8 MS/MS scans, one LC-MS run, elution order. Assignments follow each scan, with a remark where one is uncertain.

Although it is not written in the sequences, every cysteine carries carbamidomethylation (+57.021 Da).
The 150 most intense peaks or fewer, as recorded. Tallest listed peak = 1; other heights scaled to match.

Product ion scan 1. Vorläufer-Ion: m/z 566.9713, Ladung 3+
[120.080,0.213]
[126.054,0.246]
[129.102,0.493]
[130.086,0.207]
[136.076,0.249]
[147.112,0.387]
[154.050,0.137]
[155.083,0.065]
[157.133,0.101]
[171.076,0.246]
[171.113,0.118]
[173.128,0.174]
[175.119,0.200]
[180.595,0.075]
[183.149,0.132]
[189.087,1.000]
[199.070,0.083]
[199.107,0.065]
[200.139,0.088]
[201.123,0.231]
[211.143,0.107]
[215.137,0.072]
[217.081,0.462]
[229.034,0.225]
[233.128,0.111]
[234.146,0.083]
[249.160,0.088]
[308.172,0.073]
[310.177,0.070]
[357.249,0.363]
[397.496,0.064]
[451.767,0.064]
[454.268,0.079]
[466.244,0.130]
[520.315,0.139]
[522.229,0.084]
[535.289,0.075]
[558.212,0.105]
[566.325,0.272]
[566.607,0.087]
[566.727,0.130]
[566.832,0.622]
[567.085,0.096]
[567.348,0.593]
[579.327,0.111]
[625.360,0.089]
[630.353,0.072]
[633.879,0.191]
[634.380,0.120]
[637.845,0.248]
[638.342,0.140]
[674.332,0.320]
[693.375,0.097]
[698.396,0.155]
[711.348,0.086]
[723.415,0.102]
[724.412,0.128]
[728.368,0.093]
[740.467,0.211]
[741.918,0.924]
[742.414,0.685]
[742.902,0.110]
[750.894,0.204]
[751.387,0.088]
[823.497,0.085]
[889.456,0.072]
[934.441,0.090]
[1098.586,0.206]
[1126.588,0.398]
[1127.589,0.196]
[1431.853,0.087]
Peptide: SESENIQRPTSLPLK - fairly confident
Species: Homo sapiens
Precursor neutral mass: 1697.892 Da
Fragment ions:
ion	m/z
y1	147.112
y3	357.249
y9^2+	520.315
y11^2+	633.879
y12^2+	698.396
y13^2+	741.918
b2	217.081
y1-18	129.102
y1-17	130.086
y11-17^2+	625.360
b2-18	199.070
b13-18^2+	711.348
a2	189.087
y11^2+ 13C	634.380
y13^2+ 13C	742.414

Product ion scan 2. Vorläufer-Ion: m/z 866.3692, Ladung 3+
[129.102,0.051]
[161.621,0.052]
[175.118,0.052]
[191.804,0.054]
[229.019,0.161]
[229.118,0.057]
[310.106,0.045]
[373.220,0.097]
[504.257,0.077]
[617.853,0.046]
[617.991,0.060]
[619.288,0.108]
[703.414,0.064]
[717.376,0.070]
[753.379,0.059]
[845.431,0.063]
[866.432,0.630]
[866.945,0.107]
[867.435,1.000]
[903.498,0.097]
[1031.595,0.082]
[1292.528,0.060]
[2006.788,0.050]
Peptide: KSVDTSVQTDDEDQDEWDMPTR - fairly confident
Species: Homo sapiens
Precursor neutral mass: 2596.086 Da
Fragment ions:
ion	m/z
y1	175.118
y3	373.220
y4	504.257
y5	619.288
y10	1292.528
b7	717.376
b8	845.431

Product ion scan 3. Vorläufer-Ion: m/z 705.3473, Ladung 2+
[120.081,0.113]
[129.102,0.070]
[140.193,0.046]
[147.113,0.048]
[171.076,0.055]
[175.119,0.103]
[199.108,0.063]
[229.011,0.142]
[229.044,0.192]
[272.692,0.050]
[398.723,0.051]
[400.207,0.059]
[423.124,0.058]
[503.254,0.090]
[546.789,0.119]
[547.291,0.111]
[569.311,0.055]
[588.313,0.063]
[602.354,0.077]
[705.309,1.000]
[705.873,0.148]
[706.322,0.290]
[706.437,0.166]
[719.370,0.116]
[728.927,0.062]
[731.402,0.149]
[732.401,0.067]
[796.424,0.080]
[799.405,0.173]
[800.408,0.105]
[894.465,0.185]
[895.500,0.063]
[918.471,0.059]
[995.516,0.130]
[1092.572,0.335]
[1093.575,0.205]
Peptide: ESTPTYENSLLR - confident
Species: Homo sapiens
Precursor neutral mass: 1408.680 Da
Fragment ions:
ion	m/z
y1	175.119
y5	602.354
y6	731.402
y7	894.465
y8	995.516
y9	1092.572
y9^2+	546.789
y10-18^2+	588.313
TP internal	199.108
y9^2+ 13C	547.291
y6 13C	732.401
y9 13C	1093.575

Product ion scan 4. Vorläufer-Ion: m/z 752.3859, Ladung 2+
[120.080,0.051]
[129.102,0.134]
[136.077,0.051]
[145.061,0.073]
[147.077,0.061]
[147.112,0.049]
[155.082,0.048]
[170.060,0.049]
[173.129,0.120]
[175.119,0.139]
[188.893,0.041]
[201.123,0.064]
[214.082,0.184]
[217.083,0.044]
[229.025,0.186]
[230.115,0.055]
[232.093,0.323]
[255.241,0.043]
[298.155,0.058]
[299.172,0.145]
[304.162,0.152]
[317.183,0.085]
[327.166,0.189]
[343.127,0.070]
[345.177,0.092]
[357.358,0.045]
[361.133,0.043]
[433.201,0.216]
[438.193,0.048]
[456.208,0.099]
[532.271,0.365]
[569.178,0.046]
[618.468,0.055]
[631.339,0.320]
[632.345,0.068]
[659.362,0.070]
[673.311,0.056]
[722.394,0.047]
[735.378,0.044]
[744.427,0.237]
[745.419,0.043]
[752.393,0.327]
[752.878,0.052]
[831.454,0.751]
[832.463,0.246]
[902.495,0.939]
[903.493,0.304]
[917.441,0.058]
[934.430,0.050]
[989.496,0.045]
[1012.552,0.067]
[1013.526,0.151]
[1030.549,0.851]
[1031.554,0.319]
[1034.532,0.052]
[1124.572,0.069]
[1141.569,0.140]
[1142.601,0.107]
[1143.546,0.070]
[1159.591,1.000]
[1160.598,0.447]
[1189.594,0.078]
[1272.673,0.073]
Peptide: SGSIEQASLVVEER - confident
Species: Homo sapiens
Precursor neutral mass: 1502.757 Da
Fragment ions:
ion	m/z
y1	175.119
y2	304.162
y3	433.201
y4	532.271
y5	631.339
y6	744.427
y7	831.454
y8	902.495
y9	1030.549
y10	1159.591
y11	1272.673
b2	145.061
b3	232.093
b4	345.177
b7	673.311
y9-18	1012.552
y9-17	1013.526
y10-18	1141.569
b3-18	214.082
b4-18	327.166
b5-18	456.208
a4	317.183
SI-28 internal	173.129
SI internal	201.123
y5 13C	632.345
y7 13C	832.463
y8 13C	903.493
y9 13C	1031.554
y10 13C	1160.598

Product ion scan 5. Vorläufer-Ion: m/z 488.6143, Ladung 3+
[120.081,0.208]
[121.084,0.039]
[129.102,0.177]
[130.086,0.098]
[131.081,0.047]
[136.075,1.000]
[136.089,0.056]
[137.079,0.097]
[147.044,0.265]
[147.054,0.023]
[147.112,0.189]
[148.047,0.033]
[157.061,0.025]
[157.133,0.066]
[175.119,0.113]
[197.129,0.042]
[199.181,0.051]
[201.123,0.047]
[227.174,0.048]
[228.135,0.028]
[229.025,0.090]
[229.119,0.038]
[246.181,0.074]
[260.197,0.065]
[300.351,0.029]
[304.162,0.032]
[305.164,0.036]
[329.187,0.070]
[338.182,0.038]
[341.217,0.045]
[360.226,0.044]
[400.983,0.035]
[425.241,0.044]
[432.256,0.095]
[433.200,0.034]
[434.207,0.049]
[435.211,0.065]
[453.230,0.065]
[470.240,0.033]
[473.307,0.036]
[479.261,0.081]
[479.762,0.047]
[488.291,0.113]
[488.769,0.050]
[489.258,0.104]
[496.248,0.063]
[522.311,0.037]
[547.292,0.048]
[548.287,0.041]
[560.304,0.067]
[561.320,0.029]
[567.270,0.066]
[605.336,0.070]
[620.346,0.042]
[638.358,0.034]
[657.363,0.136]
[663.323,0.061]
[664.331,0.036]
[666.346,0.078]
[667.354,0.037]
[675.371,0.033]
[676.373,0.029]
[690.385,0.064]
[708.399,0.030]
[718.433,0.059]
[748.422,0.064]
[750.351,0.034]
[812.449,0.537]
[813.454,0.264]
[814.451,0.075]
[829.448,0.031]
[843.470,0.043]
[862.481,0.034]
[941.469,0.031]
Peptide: ALSIHVSVPQSGLR - fairly confident
Species: Homo sapiens
Precursor neutral mass: 1462.821 Da
Fragment ions:
ion	m/z
y1	175.119
y4	432.256
y5	560.304
y6	657.363
y6^2+	329.187
y8	843.470
b5	522.311
b7	708.399
b7-18	690.385
a2	157.133

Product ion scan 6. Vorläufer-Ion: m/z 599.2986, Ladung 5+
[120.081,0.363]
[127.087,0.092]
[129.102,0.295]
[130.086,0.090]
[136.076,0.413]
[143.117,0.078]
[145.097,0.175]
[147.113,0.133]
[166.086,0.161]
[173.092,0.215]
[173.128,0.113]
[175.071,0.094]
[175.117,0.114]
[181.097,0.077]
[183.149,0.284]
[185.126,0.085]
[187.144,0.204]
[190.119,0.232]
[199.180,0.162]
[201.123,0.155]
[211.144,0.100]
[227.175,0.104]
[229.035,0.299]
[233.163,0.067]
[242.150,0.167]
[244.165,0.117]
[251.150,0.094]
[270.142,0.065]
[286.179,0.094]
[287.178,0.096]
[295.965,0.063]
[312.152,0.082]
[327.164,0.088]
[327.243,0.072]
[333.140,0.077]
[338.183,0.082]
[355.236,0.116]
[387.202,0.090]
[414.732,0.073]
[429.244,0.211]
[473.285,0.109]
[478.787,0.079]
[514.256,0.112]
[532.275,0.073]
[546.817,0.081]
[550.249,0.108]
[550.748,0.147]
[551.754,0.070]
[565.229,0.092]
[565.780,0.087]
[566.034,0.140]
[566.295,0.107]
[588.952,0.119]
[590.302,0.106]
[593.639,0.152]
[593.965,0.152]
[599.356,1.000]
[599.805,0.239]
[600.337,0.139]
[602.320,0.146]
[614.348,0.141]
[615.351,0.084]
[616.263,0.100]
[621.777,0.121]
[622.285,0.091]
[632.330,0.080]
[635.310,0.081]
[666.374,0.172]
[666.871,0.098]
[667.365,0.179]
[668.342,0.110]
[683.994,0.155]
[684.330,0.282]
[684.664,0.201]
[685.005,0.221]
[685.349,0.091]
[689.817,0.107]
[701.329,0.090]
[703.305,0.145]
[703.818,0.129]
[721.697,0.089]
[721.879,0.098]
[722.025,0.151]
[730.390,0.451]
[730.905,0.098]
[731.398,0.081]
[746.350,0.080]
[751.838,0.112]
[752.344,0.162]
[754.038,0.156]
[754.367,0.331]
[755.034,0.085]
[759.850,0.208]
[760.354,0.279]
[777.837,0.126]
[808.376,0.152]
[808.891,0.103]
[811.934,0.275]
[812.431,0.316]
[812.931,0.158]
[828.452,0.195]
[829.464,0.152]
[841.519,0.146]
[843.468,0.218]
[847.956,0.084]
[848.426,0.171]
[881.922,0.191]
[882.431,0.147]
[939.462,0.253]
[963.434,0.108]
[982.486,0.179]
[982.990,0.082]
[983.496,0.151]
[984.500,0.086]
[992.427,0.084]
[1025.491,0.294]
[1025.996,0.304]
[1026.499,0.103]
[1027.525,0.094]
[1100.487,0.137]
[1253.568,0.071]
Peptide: IICSASTPISSLFLHQHHDSELEQSR - confident
Species: Homo sapiens
Precursor neutral mass: 2991.457 Da
Fragment ions:
ion	m/z
y1	175.117
y5	632.330
y7	848.426
y8	963.434
y9	1100.487
y9^2+	550.748
y12^2+	751.838
y13^2+	808.376
y14^2+	881.922
y17^2+	1025.491
y17^3+	683.994
y18^3+	721.697
y19^3+	754.038
b2	227.175
b3	387.202
a2	199.180
imm. F	120.081
y17^3+ 13C	684.330
y17^3+ 13C2	684.664
y17^3+ 13C3	685.005
y18^3+ 13C	722.025
y12^2+ 13C	752.344
y19^3+ 13C	754.367
y14^2+ 13C	882.431
y17^2+ 13C	1025.996
y17^2+ 13C2	1026.499

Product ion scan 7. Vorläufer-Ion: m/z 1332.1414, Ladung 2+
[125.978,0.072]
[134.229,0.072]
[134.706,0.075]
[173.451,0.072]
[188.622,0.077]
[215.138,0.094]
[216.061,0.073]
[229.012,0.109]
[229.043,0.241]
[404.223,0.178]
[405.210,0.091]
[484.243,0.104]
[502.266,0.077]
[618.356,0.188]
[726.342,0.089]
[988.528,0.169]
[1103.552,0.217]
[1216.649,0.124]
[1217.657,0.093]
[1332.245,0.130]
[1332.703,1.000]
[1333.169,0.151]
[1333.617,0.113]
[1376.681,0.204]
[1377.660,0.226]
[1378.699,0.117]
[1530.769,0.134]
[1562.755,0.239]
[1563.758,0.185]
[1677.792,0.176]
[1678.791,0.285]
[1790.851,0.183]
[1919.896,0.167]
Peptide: LASETLEELDWCLDQLETLQTR - fairly confident
Species: Homo sapiens
Precursor neutral mass: 2662.268 Da
Fragment ions:
ion	m/z
y3	404.223
y5	618.356
y8	988.528
y9	1103.552
y10	1216.649
y11	1376.681
y12	1562.755
y13	1677.792
y14	1790.851
y15	1919.896
b5-18	484.243
TL internal	215.138
y10 13C	1217.657
y12 13C	1563.758
y13 13C	1678.791

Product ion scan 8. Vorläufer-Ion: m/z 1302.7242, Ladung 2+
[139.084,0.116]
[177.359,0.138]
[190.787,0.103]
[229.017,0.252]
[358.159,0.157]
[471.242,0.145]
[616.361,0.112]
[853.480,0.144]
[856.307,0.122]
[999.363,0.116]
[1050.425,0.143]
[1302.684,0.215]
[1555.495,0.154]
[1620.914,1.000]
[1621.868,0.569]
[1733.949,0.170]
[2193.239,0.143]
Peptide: DLELLSSLLPQLTGPVLELPEATR - tentative
Precursor neutral mass: 2603.434 Da
Fragment ions:
ion	m/z
y15	1620.914
y16	1733.949
b3	358.159
b4	471.242
b8-18	853.480

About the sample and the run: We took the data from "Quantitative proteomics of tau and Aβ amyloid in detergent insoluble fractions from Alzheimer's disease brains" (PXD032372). Sampled organism(s): Homo sapiens. Proteolysis: trypsin. Instrument: Orbitrap Eclipse (fragmentation by HCD).